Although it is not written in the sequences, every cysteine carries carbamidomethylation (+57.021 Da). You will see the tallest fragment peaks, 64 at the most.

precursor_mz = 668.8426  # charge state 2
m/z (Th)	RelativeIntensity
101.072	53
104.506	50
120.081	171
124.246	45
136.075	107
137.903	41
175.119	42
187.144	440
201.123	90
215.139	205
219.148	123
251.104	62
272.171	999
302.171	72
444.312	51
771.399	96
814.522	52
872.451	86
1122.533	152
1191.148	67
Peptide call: TLSYTVVEGDPR
How sure: 99%
Modifications: none | Calculated mass: 1335.6670 Da | Mass error: +2.7 ppm | Intensity explained: 78% | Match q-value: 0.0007
Ions assigned: y1+ = 175.12 | y2+ = 272.17 | y7+ = 771.40 | y8+ = 872.45 | y10+ = 1122.53 | b2+ = 215.14 | b3+ = 302.17 | a2+ = 187.14 | internal LS = 201.12 | internal SY = 251.10 | imm Y = 136.08

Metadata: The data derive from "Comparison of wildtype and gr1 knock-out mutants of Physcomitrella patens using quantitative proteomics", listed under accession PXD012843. Organism: Physcomitrium patens. Conditions of this sample: material: protonema; treatment: high light; time: 1 h; mixed genotypes: wild type background (plastid roGFP2 sensor line) and gr1 knockout. The digesting enzyme was trypsin. The measurements used Q Exactive as the mass spectrometer and HCD for fragmentation.